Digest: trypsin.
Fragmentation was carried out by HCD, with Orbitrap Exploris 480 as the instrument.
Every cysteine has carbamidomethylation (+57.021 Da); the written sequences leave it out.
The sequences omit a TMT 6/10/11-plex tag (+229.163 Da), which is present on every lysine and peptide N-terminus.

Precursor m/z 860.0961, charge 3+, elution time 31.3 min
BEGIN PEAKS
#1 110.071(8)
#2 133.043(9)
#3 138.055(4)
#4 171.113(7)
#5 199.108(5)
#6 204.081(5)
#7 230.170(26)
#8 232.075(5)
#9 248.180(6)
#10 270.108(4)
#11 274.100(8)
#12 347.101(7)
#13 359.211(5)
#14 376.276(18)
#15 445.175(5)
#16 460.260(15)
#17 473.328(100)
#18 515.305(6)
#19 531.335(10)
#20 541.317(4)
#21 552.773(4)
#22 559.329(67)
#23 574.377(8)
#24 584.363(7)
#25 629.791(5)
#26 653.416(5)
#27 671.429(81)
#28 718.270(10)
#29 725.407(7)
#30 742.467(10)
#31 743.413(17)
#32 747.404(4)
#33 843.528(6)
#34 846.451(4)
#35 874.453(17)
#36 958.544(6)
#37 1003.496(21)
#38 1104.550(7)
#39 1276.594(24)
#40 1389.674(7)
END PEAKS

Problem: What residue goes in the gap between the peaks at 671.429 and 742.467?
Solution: With a residue mass of 71.037, alanine (A) matches the gap of 71.038.

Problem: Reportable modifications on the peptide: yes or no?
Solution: None to report.

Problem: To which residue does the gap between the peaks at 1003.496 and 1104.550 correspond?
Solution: The observed gap, 101.054, agrees with the residue mass of threonine (T), 101.048.

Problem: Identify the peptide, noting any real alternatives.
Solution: ETVPSMETGDLCADTAPTPK
Certainty: 0.99
Other possibilities: none found

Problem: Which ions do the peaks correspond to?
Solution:
* 376.276 = y1
* 473.328 = y2
* 574.377 = y3
* 671.429 = y4
* 742.467 = y5
* 958.544 = y7
* 359.211 = b1
* 460.260 = b2
* 559.329 = b3
* 743.413 = b5
* 874.453 = b6
* 1003.496 = b7
* 1104.550 = b8
* 1276.594 = b10
* 1389.674 = b11
* 653.416 = y4-18
* 541.317 = b3-18
* 725.407 = b5-18
* 531.335 = a3
* 171.113 = internal-PT-28
* 199.108 = internal-PT
* 204.081 = internal-CA-28
* 232.075 = internal-CA
* 347.101 = internal-CAD
* 445.175 = internal-PSME
* 133.043 = imm. C(cam)
* 230.170 = tag ion

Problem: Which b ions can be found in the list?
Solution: b1, b2, b3, b5, b6, b7, b8, b10 and b11.